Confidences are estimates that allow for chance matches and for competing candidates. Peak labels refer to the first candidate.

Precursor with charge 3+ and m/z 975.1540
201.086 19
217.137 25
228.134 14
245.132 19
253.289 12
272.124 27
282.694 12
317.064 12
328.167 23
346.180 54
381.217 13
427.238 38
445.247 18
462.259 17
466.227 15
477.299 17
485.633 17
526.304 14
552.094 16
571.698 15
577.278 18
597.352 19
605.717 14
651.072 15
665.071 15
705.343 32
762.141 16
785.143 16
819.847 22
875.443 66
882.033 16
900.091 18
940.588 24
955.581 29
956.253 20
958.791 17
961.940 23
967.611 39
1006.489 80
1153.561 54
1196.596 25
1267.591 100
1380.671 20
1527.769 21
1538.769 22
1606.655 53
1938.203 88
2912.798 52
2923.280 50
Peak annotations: {"462.26": "y4", "577.28": "y5", "705.34": "y6", "875.44": "y8", "1006.49": "y9", "1153.56": "y10", "1267.59": "y11", "1380.67": "y12", "1527.77": "y13", "245.13": "b2", "346.18": "b3", "445.25": "b4", "328.17": "b3-H2O", "427.24": "b4-H2O", "526.30": "b5-H2O", "597.35": "b6-H2O", "217.14": "a2", "228.13": "internal-LN"}
Ranked matches:
1. LMTVVAGPDPVNTTFLNFMAVQDDTVK 0.90
Explained intensity: 46%; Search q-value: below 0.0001; From protein: 1-phosphatidylinositol 4,5-bisphosphate phosphodiesterase beta-3 (Plcb3, Q99JE6); Species: Rattus norvegicus; Precursor neutral mass: 2922.440 Da

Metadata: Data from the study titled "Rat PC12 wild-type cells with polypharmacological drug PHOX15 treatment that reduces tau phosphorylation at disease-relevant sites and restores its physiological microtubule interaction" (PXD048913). Sample origin: Rattus norvegicus. Digestion of the proteins employed trypsin. Data were collected on Q Exactive.